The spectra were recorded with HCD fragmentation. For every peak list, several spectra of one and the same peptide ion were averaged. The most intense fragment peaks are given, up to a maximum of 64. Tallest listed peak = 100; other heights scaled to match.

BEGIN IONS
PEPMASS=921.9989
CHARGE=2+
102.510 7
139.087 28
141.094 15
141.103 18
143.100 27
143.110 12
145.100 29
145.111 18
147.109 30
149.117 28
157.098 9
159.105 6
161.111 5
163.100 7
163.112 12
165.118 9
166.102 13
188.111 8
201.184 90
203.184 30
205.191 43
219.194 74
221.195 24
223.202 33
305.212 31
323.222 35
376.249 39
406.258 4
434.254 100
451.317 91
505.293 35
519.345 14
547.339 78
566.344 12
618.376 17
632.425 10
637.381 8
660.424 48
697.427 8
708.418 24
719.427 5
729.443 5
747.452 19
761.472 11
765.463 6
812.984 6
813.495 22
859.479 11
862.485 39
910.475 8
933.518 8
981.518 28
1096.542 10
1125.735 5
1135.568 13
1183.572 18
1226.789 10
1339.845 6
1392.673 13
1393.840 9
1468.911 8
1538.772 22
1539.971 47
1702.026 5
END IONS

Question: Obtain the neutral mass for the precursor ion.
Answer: The neutral mass is 1841.983 Da, from (m/z − 1.00728) × 2.

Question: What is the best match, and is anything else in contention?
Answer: (itraq8)-ELISN(deam)ASDAADK(itraq8)
Probability correct: 0.99

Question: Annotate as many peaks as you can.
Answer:
* 434.254 = b1
* 451.317 = y1
* 547.339 = b2
* 660.424 = b3
* 862.485 = b5
* 305.212 = cleaved tag
* 981.518 = y7
* 708.418 = y4
* 747.452 = b4
* 1183.572 = y9
* 519.345 = a2
* 1392.673 = b11
* 1135.568 = b8
* 566.344 = y2
* 1096.542 = y8
* 632.425 = a3
* 933.518 = b6
* 910.475 = y6
* 637.381 = y3
* 729.443 = b4-H2O
* 406.258 = a1

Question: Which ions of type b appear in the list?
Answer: b1, b2, b3, b4, b5, b6, b8 and b11.